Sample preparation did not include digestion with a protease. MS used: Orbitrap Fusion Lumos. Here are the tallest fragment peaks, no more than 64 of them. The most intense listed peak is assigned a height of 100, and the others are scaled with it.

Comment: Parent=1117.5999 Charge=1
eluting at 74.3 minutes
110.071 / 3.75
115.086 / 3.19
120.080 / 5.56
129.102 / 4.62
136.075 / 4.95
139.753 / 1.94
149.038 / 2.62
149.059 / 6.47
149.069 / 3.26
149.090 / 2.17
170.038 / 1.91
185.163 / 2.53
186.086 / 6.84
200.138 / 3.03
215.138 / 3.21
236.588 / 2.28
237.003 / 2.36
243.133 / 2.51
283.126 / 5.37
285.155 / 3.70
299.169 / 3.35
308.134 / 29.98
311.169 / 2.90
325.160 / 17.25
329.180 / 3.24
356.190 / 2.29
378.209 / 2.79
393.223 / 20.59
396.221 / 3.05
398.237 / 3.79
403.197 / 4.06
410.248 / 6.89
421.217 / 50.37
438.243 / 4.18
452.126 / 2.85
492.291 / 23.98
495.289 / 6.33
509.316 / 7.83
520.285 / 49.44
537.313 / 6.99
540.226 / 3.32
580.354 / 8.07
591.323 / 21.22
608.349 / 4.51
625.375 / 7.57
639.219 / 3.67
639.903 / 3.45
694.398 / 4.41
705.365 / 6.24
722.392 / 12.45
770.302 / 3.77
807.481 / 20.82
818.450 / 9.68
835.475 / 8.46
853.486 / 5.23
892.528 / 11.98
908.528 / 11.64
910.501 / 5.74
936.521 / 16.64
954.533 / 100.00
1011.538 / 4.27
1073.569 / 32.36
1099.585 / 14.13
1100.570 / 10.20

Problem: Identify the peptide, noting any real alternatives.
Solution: (-17.03)-QGRLVANLTY [very high]

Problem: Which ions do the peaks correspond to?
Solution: 136.075: imm. Y; 283.126: y2; 285.155: internal-VAN; 299.169: internal-ANL; 311.169: internal-NLT-H2O; 325.160: b3; 329.180: internal-NLT; 398.237: internal-LVAN; 410.248: a4; 438.243: b4; 509.316: a5; 520.285: b5-NH3; 537.313: b5; 580.354: a6; 591.323: b6-NH3; 608.349: b6; 694.398: a7; 705.365: b7-NH3; 722.392: b7; 807.481: a8; 818.450: b8-NH3; 835.475: b8; 908.528: a9; 936.521: b9; 1099.585: parent-H2O; 1100.570: parent-NH3

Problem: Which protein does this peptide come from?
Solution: Integrin alpha-L (ITGAL, P20701, Homo sapiens), residues 664 to 673.

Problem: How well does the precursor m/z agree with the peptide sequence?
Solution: m/z (calc) = 1117.6000; error = -0.1 ppm.

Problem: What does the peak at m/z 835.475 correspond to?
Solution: The ion b8 gives the peak at m/z 835.475; it corresponds to the first 8 residues (QGRLVANL), charge 1+.

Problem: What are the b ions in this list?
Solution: b3, b4, b5, b6, b7, b8 and b9.